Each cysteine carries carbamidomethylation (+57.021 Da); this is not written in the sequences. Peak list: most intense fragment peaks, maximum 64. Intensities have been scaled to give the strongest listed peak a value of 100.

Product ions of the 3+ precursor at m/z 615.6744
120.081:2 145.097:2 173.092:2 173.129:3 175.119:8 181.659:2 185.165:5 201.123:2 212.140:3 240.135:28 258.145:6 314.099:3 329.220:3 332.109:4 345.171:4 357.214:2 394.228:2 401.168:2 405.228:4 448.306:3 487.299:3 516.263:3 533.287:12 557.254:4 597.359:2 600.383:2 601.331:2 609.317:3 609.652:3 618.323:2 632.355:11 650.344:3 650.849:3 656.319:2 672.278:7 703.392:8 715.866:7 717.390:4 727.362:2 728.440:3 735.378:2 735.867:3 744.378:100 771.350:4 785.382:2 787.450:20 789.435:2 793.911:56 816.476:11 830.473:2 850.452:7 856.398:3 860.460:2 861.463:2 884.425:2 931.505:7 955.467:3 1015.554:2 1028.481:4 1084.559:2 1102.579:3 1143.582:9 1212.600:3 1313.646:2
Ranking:
1. TAVASTIVSGTEQLALQR: 90%
Modifications: none
Calculated monoisotopic mass: 1844.0003 Da
Error: +0.6 ppm
Intensity explained: 6%
Bonds covered: 8 of 17
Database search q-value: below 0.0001
Protein match: Seven-bladed beta-propeller protein Rv1057 (Rv1057, O53405)
Position in protein: 357-374
Species: Mycobacterium tuberculosis
Neutral mass: 1844.001 Da
Residues whose order the peaks leave open: T1-A2, V3-I7, G10-E12, A15-Q17
Marked peaks: {"a2": 145.097, "b2": 173.092, "y1": 175.119, "y4": 487.299, "y5": 600.383, "y11(2+)": 601.331, "y6": 728.440, "y9": 1015.554, "y10": 1102.579}
Probable co-eluting peptide: GSLVGMRPDDLAVQMVR [z=3] - b3 258.145, b4 357.214, y3 405.228, y4 533.287, y5 632.355, y6 703.392, y7 816.476, y8 931.505, b10 1028.481, y10 1143.582, b12 1212.600

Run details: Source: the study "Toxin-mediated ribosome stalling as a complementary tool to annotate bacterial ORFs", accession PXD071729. Source species: Mycobacterium tuberculosis H37Rv. Proteolysis: trypsin. Mass spectrometer used: Orbitrap Eclipse.